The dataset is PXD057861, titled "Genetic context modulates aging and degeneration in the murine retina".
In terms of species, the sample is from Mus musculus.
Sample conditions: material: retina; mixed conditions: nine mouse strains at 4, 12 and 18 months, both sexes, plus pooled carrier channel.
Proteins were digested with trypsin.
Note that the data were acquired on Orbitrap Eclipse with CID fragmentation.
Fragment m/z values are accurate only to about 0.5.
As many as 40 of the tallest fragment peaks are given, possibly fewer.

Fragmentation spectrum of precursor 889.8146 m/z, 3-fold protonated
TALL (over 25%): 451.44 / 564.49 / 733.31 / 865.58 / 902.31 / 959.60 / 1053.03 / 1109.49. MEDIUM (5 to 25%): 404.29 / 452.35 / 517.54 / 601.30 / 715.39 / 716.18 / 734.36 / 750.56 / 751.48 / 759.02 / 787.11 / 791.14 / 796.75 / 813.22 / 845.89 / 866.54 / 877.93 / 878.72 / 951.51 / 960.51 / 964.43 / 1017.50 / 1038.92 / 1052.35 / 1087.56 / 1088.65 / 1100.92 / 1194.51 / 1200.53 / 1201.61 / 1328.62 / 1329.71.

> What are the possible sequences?
[+304.2071]-VITDPEQLQTC[+57.0215]NVDWLK[+304.2071]
Confidence: almost certain

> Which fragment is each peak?
mz,ion
451.44,y1 +K[+304.2071]
564.49,y2 +L
750.56,y3 +W
865.58,y4 +D
964.43,y5 +V
791.14,y10^2
404.29,b1 +[+304.2071]-V
517.54,b2 +I
733.31,b4 +TD
1087.56,b7 +PEQ
1200.53,b8 +L
1328.62,b9 +Q
902.31,b13^2
1109.49,b16^2 +DWL
715.39,b10^2 or b4-H2O
959.60,b6 or b14^2
452.35,y1 M+1
751.48,y3 M+1
866.54,y4 M+1
1088.65,b7 M+1
1201.61,b8 M+1

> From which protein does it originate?
D-2-hydroxyglutarate dehydrogenase, mitochondrial (D2hgdh, Q8CIM3), residues 92 to 108.

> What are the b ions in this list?
b1, b2, b4, b7, b8, b9, b13 and b16.